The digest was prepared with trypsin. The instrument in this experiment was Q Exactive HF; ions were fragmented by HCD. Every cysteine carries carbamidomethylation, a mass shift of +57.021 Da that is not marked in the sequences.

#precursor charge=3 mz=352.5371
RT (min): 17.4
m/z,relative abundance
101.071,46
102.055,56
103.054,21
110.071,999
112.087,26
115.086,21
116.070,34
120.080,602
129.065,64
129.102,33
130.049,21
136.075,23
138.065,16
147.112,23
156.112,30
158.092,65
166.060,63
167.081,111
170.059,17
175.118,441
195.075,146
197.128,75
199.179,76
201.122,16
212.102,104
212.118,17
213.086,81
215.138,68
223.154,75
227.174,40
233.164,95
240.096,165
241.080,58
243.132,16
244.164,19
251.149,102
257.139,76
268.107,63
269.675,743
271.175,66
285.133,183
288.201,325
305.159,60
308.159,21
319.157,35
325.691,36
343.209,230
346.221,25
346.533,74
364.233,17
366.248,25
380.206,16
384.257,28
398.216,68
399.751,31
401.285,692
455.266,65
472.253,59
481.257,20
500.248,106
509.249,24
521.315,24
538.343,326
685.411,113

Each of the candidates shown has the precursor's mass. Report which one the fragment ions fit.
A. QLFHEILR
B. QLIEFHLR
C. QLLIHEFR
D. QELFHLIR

D fits best. Tally of matched b and y ions: 3 for A, 2 for B, 1 for C and 8 for D.

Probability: 99%
Fragment ions: 101.071 [a1], 102.055 [Imm-E], 110.071 [Imm-H], 112.087 [Imm-R-NH3], 120.080 [Imm-F], 158.092 [y1-NH3], 175.118 [y1], 199.179 [internal-LI-CO], 215.138 [internal-EL-CO], 223.154 [internal-HL-CO], 227.174 [internal-LI], 240.096 [b2-H2O], 241.080 [b2-NH3], 243.132 [internal-EL], 251.149 [internal-HL], 257.139 [internal-FH-CO], 269.675 [y4++], 271.175 [y2-NH3], 285.133 [internal-FH], 288.201 [y2], 319.157 [b5-H2O++], 343.209 [y5++], 346.533 [precursor-H2O+++], 364.233 [internal-HLI], 384.257 [y3-NH3], 398.216 [internal-LFH], 399.751 [y6++], 401.285 [y3], 455.266 [y7-H2O++], 500.248 [b4-H2O], 521.315 [y4-NH3], 538.343 [y4], 685.411 [y5]